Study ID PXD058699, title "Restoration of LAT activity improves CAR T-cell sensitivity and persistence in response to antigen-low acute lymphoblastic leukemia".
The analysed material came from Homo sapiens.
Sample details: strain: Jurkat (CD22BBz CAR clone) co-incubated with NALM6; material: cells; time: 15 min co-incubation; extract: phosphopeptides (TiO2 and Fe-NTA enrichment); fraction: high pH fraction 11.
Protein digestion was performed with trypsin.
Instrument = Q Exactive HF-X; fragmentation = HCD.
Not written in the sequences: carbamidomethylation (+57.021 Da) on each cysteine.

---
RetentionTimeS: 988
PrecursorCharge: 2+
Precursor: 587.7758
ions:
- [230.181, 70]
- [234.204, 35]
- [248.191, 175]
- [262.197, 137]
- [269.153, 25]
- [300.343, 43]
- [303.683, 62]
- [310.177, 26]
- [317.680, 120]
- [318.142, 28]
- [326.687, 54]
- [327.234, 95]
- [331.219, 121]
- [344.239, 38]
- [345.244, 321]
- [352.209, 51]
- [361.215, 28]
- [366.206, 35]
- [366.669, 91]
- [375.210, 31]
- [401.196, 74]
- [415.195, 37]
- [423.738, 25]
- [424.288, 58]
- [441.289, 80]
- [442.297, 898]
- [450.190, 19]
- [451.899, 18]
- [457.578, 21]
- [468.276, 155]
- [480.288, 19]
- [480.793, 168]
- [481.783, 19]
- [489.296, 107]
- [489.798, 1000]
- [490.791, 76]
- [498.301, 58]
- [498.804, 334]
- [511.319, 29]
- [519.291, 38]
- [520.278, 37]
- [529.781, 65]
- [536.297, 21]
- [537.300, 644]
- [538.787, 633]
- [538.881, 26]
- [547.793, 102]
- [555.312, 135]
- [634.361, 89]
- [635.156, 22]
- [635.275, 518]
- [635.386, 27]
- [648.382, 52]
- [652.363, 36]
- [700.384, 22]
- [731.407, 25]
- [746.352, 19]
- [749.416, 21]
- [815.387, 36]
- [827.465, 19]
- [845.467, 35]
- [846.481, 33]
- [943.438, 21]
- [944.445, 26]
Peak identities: y2 +PK[Label:2H(4)] 248.191, y3 +P 345.244, y4 +P 442.297, y6 +HS[Phospho] 746.352, b2 +R[Label:13C(6)]V 262.197, y2-H2O 230.181, y3-H2O 327.234, y4-H2O 424.288, y5-H3PO4 511.319, y6-H3PO4 648.382, b3-H3PO4 331.219, b4-H3PO4 468.276, b5-H3PO4 635.275, b5-H3PO4²⁺ 318.142, b6-H3PO4²⁺ 366.669, b7-H3PO4²⁺ 415.195, a2 234.204, precursor-H3PO4²⁺ 538.787
Call: R[Label:13C(6)]VS[Phospho]HS[Phospho]PPPK[Label:2H(4)] [near certain]
Modified residues: a heavy SILAC label on R1, phosphorylation on S3, phosphorylation on S5 and a SILAC label on K9 | Theoretical neutral mass: 1173.5342 Da | Precursor error: +2.4 ppm | Intensity explained: 46% | Backbone bonds with an ion: 5 of 8 | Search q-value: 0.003 | Organism: Homo sapiens | Measured neutral mass: 1173.537 Da | Order taken from the database: R1-V2, H4-S5, P8-K9